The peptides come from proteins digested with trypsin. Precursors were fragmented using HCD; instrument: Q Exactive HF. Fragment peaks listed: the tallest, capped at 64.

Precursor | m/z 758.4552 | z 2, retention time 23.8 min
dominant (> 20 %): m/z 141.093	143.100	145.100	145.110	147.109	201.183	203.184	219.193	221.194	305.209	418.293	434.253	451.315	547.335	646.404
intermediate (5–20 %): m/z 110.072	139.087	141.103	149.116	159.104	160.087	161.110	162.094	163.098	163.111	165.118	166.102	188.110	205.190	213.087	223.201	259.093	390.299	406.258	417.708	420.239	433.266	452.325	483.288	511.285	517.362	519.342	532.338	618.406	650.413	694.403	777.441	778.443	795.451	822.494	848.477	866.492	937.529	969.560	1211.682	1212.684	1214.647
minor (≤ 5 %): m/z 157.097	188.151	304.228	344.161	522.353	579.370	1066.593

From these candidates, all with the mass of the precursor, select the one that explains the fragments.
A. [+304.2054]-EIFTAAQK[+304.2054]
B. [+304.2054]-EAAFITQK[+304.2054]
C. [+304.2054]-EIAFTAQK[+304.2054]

A

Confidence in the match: 0.90
Identified fragments:
b1: 434.253
y1: 451.315
intact tag: 305.209
b2: 547.335
b3: 694.403
b5: 866.492
a1: 406.258
y3: 650.413
a2: 519.342
b4: 795.451
y6: 969.560
b4-H2O isotope: 778.443
b4-H2O: 777.441
b6: 937.529
y5: 822.494
b5-H2O: 848.477
y2: 579.370